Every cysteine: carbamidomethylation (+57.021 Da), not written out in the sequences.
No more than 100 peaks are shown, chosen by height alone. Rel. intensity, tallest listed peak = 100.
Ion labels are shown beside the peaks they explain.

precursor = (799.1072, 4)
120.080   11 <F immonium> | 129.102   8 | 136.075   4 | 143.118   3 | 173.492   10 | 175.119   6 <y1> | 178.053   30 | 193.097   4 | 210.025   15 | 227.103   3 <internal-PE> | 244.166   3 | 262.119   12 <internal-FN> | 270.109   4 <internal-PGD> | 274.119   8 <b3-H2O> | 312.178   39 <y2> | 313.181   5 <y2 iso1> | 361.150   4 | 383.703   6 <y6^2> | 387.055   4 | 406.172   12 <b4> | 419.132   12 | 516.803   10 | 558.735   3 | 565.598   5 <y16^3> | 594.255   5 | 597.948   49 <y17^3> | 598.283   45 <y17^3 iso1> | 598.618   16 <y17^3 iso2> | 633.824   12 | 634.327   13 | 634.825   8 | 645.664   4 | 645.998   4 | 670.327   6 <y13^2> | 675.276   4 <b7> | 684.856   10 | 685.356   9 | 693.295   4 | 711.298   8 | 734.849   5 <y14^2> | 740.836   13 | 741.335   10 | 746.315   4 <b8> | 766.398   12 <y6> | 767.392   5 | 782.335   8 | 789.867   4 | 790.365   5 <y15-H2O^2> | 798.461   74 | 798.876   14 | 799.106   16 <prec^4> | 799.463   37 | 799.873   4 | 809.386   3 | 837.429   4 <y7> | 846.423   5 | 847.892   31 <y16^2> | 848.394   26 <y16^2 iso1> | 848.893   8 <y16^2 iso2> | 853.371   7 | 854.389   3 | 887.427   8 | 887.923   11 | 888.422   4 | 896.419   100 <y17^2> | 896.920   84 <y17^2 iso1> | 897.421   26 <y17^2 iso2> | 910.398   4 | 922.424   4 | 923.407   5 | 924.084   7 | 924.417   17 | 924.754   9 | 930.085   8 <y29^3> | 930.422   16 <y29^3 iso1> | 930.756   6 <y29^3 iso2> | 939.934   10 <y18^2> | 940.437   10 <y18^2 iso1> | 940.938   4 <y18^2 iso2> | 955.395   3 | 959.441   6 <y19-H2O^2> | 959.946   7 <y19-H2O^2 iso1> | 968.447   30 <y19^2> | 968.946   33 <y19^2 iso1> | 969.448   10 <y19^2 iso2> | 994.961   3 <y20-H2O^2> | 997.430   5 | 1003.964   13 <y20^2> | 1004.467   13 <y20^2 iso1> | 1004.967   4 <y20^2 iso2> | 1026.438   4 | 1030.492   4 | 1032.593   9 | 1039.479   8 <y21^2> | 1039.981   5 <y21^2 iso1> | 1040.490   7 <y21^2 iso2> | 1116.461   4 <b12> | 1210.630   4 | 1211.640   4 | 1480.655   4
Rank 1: GSFNPGDASGPEAAGSPPEEGGTSEAAPNKDHR
Confidence: 0.99
Calculated monoisotopic mass: 3192.3980 Da
Precursor mass error: +0.5 ppm
Matched intensity: 61%
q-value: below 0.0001
Organism: Mus musculus
Residues whose order the peaks leave open: G1-N4, P5-D7, S9-E12, P18-E19, G21-A26, P28-D31

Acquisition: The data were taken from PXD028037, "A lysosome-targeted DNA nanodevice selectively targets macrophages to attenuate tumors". Sample: Mus musculus. The protein sample was treated with trypsin for digestion. Precursors were fragmented using HCD; instrument: Orbitrap Fusion Lumos.